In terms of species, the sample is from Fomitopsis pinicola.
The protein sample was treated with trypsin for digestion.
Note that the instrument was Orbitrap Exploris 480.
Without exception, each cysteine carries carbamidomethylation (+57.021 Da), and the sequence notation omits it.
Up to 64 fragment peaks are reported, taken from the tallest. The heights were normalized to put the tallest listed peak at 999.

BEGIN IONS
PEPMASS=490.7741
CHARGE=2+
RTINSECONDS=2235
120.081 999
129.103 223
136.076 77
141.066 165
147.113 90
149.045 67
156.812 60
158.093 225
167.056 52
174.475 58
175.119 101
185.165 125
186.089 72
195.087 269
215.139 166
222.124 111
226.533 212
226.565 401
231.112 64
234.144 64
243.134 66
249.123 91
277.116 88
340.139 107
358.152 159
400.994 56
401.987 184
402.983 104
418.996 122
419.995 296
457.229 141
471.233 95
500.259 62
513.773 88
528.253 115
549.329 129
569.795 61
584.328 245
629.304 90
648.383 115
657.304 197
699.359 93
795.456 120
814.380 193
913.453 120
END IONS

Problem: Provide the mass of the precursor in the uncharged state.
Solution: 979.534 Da, calculated as (m/z − 1.00728) × 2.

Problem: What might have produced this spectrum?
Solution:
* NAFVTTLSK: 99%

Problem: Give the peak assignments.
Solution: 120.081 -> immonium F, 158.093 -> a_2, 129.103 -> y_1-H2O, 549.329 -> y_5, 795.456 -> y_7, 648.383 -> y_6, 147.113 -> y_1, 186.089 -> b_2, 234.144 -> y_2

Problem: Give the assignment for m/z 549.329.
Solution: The peak at m/z 549.329 belongs to y_5, i.e. the last 5 residues (TTLSK), charge 1+.

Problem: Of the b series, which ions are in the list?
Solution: b2.

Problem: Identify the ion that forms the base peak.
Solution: The peak at m/z 120.081 belongs to immonium F, i.e. the immonium ion of phenylalanine.

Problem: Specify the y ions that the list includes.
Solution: y1, y2, y5, y6 and y7.